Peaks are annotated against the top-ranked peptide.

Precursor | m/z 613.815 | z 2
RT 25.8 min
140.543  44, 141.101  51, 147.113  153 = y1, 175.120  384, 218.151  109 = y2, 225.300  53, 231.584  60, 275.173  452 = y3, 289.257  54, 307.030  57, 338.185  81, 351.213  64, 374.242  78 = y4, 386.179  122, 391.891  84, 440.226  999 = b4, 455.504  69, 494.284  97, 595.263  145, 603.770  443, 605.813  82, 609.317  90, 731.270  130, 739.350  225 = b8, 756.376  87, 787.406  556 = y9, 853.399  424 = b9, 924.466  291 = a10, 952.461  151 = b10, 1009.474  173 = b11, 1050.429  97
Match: RPAN[Deamidated]GAGNNVGAK [0.98]
Modified residues: deamidation on N4; Theoretical neutral mass: 1225.6163 Da; Intensity explained: 61%; Order taken from the database: R1-N4, G5-N8

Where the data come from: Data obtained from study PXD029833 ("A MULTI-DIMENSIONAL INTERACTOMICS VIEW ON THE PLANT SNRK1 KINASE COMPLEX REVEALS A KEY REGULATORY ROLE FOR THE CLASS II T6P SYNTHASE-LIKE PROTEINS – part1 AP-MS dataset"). Sample origin: Arabidopsis thaliana. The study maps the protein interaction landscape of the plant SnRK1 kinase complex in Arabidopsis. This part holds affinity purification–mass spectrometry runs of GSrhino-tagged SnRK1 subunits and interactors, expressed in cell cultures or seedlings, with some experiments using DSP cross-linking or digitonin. Peptides were produced with trypsin as the protease.